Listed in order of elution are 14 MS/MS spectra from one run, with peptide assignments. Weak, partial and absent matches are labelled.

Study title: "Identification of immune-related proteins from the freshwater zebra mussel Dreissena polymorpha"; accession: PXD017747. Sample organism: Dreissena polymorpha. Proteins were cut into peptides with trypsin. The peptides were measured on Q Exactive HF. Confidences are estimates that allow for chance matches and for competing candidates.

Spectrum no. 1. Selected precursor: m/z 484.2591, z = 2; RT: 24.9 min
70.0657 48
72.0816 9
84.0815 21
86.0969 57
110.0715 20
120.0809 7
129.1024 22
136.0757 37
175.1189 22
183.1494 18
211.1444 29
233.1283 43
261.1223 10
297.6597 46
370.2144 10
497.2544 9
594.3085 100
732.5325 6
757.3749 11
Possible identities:
#1 LPYPGAH(+57.02)R - 70%
Peak labels: {"175.12": "y1", "497.25": "y4", "594.31": "y5", "297.66": "y5++", "757.37": "y6", "211.14": "b2", "183.15": "a2", "233.13": "internal PY-CO", "261.12": "internal PY", "70.07": "immonium P", "86.10": "immonium L/I", "110.07": "immonium H", "136.08": "immonium Y"}

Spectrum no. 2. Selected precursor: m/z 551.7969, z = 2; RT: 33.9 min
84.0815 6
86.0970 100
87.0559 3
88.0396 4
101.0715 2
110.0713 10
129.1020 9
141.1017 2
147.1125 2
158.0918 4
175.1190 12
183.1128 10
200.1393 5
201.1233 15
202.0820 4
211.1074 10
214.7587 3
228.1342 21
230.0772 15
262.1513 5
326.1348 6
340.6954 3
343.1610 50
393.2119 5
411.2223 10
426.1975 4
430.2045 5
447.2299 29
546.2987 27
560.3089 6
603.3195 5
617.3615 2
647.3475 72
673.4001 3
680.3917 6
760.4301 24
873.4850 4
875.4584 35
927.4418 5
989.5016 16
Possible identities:
#1 INDITVGQSR - 75%
Peak labels: {"175.12": "y1", "262.15": "y2", "447.23": "y4", "546.30": "y5", "647.35": "y6", "760.43": "y7", "875.46": "y8", "989.50": "y9", "228.13": "b2", "343.16": "b3", "158.09": "y1-NH3", "430.20": "y4-NH3", "211.11": "b2-NH3", "326.13": "b3-NH3", "200.14": "a2", "183.11": "internal TV-H2O", "201.12": "internal TV", "202.08": "internal ND-CO", "230.08": "internal ND", "86.10": "immonium L/I", "87.06": "immonium N", "88.04": "immonium D", "101.07": "immonium Q"}

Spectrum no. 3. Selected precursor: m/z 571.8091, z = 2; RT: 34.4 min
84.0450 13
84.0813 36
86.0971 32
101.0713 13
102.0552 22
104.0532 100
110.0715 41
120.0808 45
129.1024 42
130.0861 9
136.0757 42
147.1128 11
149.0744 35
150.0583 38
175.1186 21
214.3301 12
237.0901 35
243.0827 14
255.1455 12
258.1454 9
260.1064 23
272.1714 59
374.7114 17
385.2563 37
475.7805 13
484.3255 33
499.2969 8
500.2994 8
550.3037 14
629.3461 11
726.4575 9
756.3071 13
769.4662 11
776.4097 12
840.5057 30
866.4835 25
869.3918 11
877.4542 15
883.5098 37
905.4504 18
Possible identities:
#1 MQNNK(+43.01)VLPR - 90%
Monoisotopic mass: 1141.6026 Da
Explained intensity: 44%
Order not fixed by the main ion series: M1-Q2, N4-K5
Peak labels: {"175.12": "y1", "272.17": "y2", "385.26": "y3", "484.33": "y4", "769.47": "y6", "883.51": "y7", "260.11": "b2", "255.15": "y2-NH3", "866.48": "y7-NH3", "243.08": "b2-NH3", "84.05": "immonium Q-NH3", "86.10": "immonium L/I", "101.07": "immonium Q", "104.05": "immonium M"}

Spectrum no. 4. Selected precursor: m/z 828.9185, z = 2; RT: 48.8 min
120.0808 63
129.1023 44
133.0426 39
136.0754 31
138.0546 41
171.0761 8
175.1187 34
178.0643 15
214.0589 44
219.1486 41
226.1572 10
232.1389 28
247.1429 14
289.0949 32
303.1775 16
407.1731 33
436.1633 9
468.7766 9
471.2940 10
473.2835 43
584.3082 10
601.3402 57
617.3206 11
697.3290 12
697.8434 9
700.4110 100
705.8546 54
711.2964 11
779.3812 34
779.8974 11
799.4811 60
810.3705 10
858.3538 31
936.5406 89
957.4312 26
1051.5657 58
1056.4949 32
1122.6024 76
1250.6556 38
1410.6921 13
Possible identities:
#1 VFC(+57.02)QADHVVQGIAGR - 75%
Peak labels: {"175.12": "y1", "232.14": "y2", "303.18": "y3", "473.28": "y5", "601.34": "y6", "700.41": "y7", "799.48": "y8", "936.54": "y9", "468.78": "y9++", "1051.57": "y10", "1122.60": "y11", "1250.66": "y12", "1410.69": "y13", "705.85": "y13++", "779.38": "y14++", "247.14": "b2", "407.17": "b3", "858.35": "b7", "957.43": "b8", "1056.49": "b9", "584.31": "y6-NH3", "617.32": "y12-NH3++", "697.33": "y13-NH3++", "219.15": "a2", "289.09": "internal C(+57.02)Q", "436.16": "internal FC(+57.02)Q", "120.08": "immonium F", "133.04": "immonium C(cam)"}

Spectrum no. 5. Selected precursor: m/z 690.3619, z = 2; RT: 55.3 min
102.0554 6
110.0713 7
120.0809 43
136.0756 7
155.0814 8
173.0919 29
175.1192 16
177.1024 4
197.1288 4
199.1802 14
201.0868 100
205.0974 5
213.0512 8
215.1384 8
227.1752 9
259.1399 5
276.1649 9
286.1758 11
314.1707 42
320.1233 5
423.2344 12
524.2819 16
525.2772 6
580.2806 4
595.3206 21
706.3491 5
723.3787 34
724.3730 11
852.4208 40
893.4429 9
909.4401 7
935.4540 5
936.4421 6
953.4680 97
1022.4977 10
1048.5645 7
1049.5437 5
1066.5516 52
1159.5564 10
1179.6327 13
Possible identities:
#1 AEILTEQATFTR - 75%
Peak labels: {"175.12": "y1", "276.16": "y2", "423.23": "y3", "524.28": "y4", "595.32": "y5", "723.38": "y6", "852.42": "y7", "953.47": "y8", "1066.55": "y9", "1179.63": "y10", "201.09": "b2", "314.17": "b3", "259.14": "y2-NH3", "706.35": "y6-NH3", "935.45": "y8-H2O", "936.44": "y8-NH3", "173.09": "a2", "286.18": "a3", "197.13": "internal LT-H2O", "199.18": "internal IL-CO", "215.14": "internal LT", "227.18": "internal IL", "102.06": "immonium E", "120.08": "immonium F"}

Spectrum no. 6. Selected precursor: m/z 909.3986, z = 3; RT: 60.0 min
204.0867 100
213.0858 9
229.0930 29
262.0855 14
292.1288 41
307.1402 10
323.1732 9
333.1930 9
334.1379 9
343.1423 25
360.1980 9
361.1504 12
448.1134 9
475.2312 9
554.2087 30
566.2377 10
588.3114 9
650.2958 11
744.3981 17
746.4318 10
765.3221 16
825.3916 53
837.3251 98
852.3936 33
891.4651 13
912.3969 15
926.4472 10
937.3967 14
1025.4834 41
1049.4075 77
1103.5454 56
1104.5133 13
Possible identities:
#1 C(+57.02)TVYTNIPPQC(+57.02)TLQPDPADSC(+57.02)C(+57.02)K as its M+1 isotope - 90%
Monoisotopic mass: 2724.1652 Da
Explained intensity: 39%
Species: Dreissena polymorpha
Order not fixed by the main ion series: C1-T2, Y4-I7, P8-Q14, P15-D16, P17-D19, S20-C21, C22-K23
Peak labels: {"307.14": "y2", "554.21": "y4", "837.33": "y7", "1049.41": "y9", "937.40": "y16++", "262.09": "b2", "361.15": "b3", "852.39": "b7", "343.14": "b3-H2O", "323.17": "internal PPQ"}

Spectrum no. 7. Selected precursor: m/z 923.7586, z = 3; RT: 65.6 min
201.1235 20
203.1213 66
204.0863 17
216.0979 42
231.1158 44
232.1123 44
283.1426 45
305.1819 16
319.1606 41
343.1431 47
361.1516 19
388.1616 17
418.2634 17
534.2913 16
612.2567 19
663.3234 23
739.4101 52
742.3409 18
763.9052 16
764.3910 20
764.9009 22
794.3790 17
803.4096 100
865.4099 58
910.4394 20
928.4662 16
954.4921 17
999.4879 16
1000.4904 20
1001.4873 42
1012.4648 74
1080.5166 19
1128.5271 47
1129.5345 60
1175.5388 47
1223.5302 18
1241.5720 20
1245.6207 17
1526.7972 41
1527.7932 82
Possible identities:
#1 VMEQMASKVEGEQFYFAMESKN(+0.98)GK - 80%
Peak labels: {"319.16": "y3", "534.29": "y5", "663.32": "y6", "794.38": "y7", "865.41": "y8", "1012.46": "y9", "1175.54": "y10", "231.12": "b2", "203.12": "a2"}

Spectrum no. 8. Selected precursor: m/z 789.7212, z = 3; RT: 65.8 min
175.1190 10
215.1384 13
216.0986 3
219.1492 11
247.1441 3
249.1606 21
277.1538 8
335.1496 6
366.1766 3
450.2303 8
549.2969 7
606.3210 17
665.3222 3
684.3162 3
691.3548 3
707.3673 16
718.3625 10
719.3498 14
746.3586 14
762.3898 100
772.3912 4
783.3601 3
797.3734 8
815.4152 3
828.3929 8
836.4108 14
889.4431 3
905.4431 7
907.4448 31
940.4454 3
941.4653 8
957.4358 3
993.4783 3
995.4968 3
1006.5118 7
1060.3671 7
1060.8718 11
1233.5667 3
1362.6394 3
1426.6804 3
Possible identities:
#1 YLEGN(+0.98)HLIYEQVAETGVSSTR - 90%
Monoisotopic mass: 2366.1390 Da
Explained intensity: 41%
Species: Dreissena polymorpha
Order not fixed by the main ion series: Y1-L2, E3-L7, Y9-E10, S18-T20
Peak labels: {"175.12": "y1", "450.23": "y4", "549.30": "y5", "606.32": "y6", "707.37": "y7", "836.41": "y8", "907.44": "y9", "1006.51": "y10", "1426.68": "y13", "277.15": "b2", "828.39": "b7", "941.47": "b8", "1233.57": "b10", "889.44": "y9-H2O", "249.16": "a2", "366.18": "internal N(+0.98)HL"}

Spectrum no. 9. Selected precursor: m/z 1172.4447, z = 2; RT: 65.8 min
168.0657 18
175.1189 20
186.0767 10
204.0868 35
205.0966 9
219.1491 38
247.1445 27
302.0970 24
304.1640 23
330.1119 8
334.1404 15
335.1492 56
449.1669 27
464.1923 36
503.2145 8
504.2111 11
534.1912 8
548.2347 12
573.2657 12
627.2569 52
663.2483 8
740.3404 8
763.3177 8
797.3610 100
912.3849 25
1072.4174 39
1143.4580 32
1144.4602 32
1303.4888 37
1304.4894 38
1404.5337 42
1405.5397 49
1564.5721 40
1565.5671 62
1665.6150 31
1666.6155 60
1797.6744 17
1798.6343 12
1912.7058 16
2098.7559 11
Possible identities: unknown

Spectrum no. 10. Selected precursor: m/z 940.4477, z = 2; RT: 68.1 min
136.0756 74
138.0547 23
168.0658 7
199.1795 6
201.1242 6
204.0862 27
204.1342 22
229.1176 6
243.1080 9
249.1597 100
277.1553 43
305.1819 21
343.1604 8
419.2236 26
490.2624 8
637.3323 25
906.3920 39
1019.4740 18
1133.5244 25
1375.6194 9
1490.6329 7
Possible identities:
#1 YILDNQNLD(-18.01)GDFANTGK - 45%
#2 YILDNQNLDGD(-18.01)FANTGK - 45%
The site of the modification is ambiguous.
Species: Dreissena polymorpha
Peak labels (best match): {"204.13": "y2", "305.18": "y3", "419.22": "y4", "490.26": "y5", "637.33": "y6", "906.39": "y9", "1019.47": "y10", "1133.52": "y11", "1375.62": "y13", "1490.63": "y14", "277.16": "b2", "249.16": "a2", "201.12": "internal LD-CO", "229.12": "internal LD", "243.11": "internal NQ", "343.16": "internal LDN", "136.08": "immonium Y"}

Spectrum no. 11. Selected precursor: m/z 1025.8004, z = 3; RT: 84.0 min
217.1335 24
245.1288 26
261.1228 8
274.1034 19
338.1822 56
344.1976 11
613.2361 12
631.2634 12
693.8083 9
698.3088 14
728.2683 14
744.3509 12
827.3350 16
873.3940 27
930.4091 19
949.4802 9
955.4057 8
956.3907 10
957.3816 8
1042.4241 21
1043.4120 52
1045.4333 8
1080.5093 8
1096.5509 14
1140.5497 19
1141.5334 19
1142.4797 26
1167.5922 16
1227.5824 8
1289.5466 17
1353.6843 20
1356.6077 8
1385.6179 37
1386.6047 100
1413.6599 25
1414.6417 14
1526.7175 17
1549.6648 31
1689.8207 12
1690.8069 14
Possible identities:
#1 TMHGGFLEGPISEGIYPFVSEVN(+0.98)C(+57.02)DYR - 99%
Monoisotopic mass: 3074.3790 Da
Explained intensity: 71%
Species: Dreissena polymorpha
Order not fixed by the main ion series: T1-F6, P10-I11, E13-G14, C24-D25, Y26-R27
Peak labels: {"338.18": "y2", "613.24": "y4", "728.27": "y5", "827.34": "y6", "956.39": "y7", "1043.41": "y8", "1142.48": "y9", "1289.55": "y10", "1386.60": "y11", "693.81": "y11++", "1549.66": "y12", "631.26": "b6", "744.35": "b7", "873.39": "b8", "930.41": "b9", "1140.55": "b11", "1227.58": "b12", "1413.66": "b14", "1526.72": "b15", "217.13": "internal PF-CO", "245.13": "internal PF", "261.12": "internal YP", "274.10": "internal SEG", "344.20": "internal PFV"}

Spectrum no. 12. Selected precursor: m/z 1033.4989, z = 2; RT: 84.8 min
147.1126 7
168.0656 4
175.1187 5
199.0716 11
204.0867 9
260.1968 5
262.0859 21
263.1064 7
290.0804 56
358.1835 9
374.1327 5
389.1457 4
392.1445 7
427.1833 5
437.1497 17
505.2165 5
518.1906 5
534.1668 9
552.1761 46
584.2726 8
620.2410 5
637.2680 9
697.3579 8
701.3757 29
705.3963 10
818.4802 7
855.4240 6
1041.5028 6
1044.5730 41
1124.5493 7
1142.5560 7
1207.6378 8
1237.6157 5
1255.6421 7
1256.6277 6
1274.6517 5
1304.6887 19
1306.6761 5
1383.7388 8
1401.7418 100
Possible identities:
#1 C(+57.02)DFELPP(+15.99)FPEIGTWTIK - 60%
Peak labels: {"147.11": "y1", "260.20": "y2", "705.40": "y6", "818.48": "y7", "1044.57": "y9", "1304.69": "y11", "1401.74": "y12", "701.38": "y12++", "552.18": "b4", "1383.74": "y12-H2O", "534.17": "b4-H2O", "374.13": "internal DFE-H2O", "392.14": "internal DFE", "584.27": "internal PP(+15.99)FPE", "697.36": "internal PP(+15.99)FPEI"}

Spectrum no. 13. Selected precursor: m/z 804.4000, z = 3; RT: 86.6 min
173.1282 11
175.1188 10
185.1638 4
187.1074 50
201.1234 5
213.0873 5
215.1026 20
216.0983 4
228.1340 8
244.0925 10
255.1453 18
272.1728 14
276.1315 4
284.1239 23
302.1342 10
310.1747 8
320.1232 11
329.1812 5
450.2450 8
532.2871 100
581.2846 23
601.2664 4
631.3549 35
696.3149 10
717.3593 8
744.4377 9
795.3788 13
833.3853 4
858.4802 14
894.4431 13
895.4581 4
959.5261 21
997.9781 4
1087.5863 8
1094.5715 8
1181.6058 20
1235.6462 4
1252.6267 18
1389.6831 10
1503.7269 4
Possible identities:
#1 DVSLGGVFMNHASSLVVDMGAFR as its M+2 isotope - 99%
Monoisotopic mass: 2408.1617 Da
Explained intensity: 48%
Species: Dreissena polymorpha
Order not fixed by the main ion series: D1-V2, G5-M9, S14-L15, G20-F22
Peak labels: {"175.12": "y1", "450.25": "y4", "581.28": "y5", "696.31": "y6", "795.38": "y7", "894.44": "y8", "1094.57": "y10", "1181.61": "y11", "1252.63": "y12", "1389.68": "y13", "1503.73": "y14", "997.98": "y19++", "215.10": "b2", "302.13": "b3", "284.12": "b3-H2O", "187.11": "a2", "173.13": "internal SL-CO", "201.12": "internal SL", "228.13": "internal LGG", "276.13": "internal GAF"}

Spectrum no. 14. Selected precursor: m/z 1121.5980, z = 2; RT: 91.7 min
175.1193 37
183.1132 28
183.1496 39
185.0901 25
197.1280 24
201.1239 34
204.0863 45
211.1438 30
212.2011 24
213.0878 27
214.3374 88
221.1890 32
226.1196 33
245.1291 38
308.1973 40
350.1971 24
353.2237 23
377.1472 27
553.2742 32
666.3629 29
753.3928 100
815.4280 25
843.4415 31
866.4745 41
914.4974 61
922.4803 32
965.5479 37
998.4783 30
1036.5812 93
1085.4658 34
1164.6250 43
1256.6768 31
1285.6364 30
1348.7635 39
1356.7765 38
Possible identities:
#1 FNAPAMYVAIQAVLSLYASGR - 90%
Monoisotopic mass: 2241.1616 Da
Explained intensity: 30%
Species: Dreissena polymorpha
Cleavage: one end was not made by the enzyme
Order not fixed by the main ion series: F1-V8, A9-Q11, Y17-G20
Peak labels: {"175.12": "y1", "553.27": "y5", "666.36": "y6", "753.39": "y7", "866.47": "y8", "965.55": "y9", "1036.58": "y10", "1348.76": "y13"}